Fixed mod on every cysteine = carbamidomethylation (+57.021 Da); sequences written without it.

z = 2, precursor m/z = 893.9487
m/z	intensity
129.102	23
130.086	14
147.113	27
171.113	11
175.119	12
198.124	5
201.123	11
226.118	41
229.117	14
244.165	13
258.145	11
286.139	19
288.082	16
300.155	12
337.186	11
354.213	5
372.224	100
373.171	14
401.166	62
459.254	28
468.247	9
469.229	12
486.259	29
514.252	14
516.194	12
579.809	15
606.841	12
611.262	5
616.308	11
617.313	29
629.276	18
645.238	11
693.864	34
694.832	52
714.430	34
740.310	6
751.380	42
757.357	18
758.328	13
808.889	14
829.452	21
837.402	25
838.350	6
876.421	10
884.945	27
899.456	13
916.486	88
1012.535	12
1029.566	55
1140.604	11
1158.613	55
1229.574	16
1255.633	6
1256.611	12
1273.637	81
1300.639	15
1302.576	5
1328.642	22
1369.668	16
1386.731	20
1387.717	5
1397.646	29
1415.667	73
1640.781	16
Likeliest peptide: LGDDLDELSDRVSPQK, 0.99
Modifications: none
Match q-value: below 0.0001
From protein: DUF3618 domain-containing protein (FRAAL0499, Q0RTC7)
Taxon: Frankia alni
Measured neutral mass: 1785.883 Da
Order not fixed by the main ion series: P14-Q15
Fragment matches: 129.102 (y1-H2O); 130.086 (y1-NH3); 147.113 (y1); 171.113 (b2); 198.124 (int(PQ-CO)); 201.123 (int(LS)); 226.118 (int(PQ)); 229.117 (int(DL)); 258.145 (a3); 286.139 (b3); 288.082 (int(GDD)); 354.213 (y3-H2O); 372.224 (y3); 373.171 (a4); 401.166 (b4); 459.254 (y4); 486.259 (a5); 514.252 (b5); 579.809 (y10++); 611.262 (b6-H2O); 629.276 (b6); 693.864 (y12++); 714.430 (y6); 740.310 (b7-H2O); 751.380 (y13++); 758.328 (b7); 808.889 (y14++); 829.452 (y7); 837.402 (y15++); 884.945 (precursor-H2O++); 899.456 (y8-NH3); 916.486 (y8); 1012.535 (y9-NH3); 1029.566 (y9); 1140.604 (y10-H2O); 1158.613 (y10); 1229.574 (b11); 1255.633 (y11-H2O); 1256.611 (y11-NH3); 1273.637 (y11); 1300.639 (a12); 1328.642 (b12); 1386.731 (y12); 1397.646 (b13-H2O); 1415.667 (b13); 1640.781 (b15)

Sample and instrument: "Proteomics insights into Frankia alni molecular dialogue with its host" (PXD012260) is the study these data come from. Organism: Frankia alni ACN14a. Sample conditions: strain: ACN14a. Protease used: trypsin. Acquisition instrument: Q Exactive.